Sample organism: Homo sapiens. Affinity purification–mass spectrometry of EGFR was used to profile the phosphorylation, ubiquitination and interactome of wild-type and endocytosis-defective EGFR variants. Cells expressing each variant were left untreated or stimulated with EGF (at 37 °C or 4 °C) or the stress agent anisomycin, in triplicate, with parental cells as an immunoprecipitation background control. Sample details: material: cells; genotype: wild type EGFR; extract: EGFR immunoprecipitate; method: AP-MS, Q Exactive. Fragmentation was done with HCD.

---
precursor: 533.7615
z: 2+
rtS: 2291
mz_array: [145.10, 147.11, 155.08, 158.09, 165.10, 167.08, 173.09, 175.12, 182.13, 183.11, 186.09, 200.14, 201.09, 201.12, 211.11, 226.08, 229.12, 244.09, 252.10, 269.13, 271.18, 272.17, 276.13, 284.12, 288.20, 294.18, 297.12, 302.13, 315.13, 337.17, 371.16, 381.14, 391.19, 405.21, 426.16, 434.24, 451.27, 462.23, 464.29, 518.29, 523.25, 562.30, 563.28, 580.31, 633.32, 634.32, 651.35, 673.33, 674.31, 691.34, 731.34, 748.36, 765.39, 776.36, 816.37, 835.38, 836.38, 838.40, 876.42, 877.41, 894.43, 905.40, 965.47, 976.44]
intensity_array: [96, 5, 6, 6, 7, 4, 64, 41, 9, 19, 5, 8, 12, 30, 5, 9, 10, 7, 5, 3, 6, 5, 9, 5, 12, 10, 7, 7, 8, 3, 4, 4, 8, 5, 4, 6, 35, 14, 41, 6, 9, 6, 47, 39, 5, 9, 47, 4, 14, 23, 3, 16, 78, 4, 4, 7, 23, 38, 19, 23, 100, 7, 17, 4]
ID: TAENAEYLR (99%)
Molecular formula: C45H71N13O17 | Theoretical neutral mass: 1065.5091 Da | Cleavages seen: 8 of 8 | From protein: Epidermal growth factor receptor (EGFR, P00533) | Protein positions: 1191-1199 | Neutral mass: 1065.508 Da | Order taken from the database: none
Labelled peaks:
- 894.43: y7
- 145.10: a2
- 765.39: y6
- 173.09: b2
- 563.28: y4-NH3
- 651.35: y5
- 175.12: y1
- 580.31: y4
- 451.27: y3
- 877.41: y7-NH3
- 876.42: y7-H2O
- 965.47: y8
- 748.36: y6-NH3
- 201.09: AE internal
- 288.20: y2
- 634.32: y5-NH3
- 226.08: EN-H2O internal
- 315.13: AEN internal
- 297.12: AEN-H2O internal
- 302.13: b3
- 244.09: EN internal
- 562.30: y4-H2O
- 155.08: b2-H2O
- 271.18: y2-NH3
- 158.09: y1-NH3
- 434.24: y3-NH3
- 284.12: b3-H2O
- 186.09: NA internal